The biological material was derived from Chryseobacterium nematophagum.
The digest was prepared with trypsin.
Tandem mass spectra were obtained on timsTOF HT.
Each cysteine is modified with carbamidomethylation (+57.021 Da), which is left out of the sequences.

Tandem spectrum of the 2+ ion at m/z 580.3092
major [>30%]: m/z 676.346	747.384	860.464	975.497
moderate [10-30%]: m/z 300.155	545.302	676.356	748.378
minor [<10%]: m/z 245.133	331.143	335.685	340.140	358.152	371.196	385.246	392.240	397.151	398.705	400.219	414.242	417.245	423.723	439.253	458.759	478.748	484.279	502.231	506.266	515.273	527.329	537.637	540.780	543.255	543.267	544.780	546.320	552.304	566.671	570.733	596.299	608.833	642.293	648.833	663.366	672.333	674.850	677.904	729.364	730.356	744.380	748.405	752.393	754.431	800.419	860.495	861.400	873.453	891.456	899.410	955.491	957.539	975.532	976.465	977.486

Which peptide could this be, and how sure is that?
ALDIAMQLER
Certainty: 0.99
Also possible: none found

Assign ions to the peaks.
b3+: 300.155
internal-AMQ: 331.143
y3-NH3+: 400.219
y3+: 417.245
b5+: 484.279
internal-MQLE: 502.231
y4+: 545.302
y5+: 676.346
y6-H2O+: 729.364
y6-NH3+: 730.356
y6+: 747.384
y7+: 860.464
y8+: 975.497

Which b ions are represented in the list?
b3 and b5.